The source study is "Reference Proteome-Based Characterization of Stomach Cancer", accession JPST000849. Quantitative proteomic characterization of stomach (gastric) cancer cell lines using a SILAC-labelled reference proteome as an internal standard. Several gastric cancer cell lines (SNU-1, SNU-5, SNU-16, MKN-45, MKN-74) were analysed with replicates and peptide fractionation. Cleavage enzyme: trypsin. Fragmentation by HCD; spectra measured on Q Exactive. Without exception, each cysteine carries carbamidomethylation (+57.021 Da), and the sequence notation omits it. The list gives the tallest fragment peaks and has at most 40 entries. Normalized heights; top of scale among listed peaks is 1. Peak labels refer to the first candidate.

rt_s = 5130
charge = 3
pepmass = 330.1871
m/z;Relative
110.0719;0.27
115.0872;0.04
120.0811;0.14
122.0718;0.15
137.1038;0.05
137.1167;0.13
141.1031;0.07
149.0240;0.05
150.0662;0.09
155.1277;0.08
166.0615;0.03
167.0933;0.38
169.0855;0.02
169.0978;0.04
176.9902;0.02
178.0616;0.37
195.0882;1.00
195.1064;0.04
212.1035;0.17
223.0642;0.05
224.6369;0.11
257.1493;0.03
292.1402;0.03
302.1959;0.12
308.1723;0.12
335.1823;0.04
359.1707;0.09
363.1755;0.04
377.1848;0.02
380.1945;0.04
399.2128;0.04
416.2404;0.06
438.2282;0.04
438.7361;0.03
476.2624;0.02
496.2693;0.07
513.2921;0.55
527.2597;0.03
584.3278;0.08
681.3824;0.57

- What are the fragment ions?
  110.0719: immonium H
120.0811: immonium F
137.1167: y1-H2O
141.1031: internal PA-CO
155.1277: y1
167.0933: internal GH-CO
169.0978: internal PA
195.0882: internal GH
212.1035: internal PN
257.1493: y4^2+
292.1402: internal GHP
302.1959: y2
308.1723: b3
359.1707: internal PNF
363.1755: internal GHPA
380.1945: internal PAPN
399.2128: y3-NH3
416.2404: y3
476.2624: b5
496.2693: y4-NH3
513.2921: y4
527.2597: internal PAPNF
584.3278: y5
681.3824: y6

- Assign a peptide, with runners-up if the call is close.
  IGHPAPNFK[+8.0142]
Confidence: firm, 99%